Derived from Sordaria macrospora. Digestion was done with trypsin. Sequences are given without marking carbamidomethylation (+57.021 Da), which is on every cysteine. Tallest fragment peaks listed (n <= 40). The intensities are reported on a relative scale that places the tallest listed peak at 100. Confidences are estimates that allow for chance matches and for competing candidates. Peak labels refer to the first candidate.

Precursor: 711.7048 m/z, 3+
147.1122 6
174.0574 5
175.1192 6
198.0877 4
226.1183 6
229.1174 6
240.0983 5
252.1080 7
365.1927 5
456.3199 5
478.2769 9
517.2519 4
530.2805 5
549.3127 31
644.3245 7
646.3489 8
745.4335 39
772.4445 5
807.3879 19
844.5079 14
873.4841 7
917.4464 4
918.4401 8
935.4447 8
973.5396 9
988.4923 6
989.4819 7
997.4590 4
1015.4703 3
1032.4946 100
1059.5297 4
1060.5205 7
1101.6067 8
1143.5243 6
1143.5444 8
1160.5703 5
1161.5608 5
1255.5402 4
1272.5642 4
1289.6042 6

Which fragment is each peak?
175.1192 is y1, 530.2805 is y4, 644.3245 is y5, 807.3879 is y6, 935.4447 is y7, 1032.4946 is y8, 1160.5703 is y9, 1289.6042 is y10, 252.1080 is b2, 365.1927 is b3, 478.2769 is b4, 549.3127 is b5, 745.4335 is b7, 844.5079 is b8, 973.5396 is b9, 1101.6067 is b10, 1015.4703 is y8-NH3, 1143.5243 is y9-NH3, 1272.5642 is y10-NH3, 226.1183 is int QP, 229.1174 is int VE

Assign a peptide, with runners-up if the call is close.
HNLIAPVVEQPQYNAFHR 0.99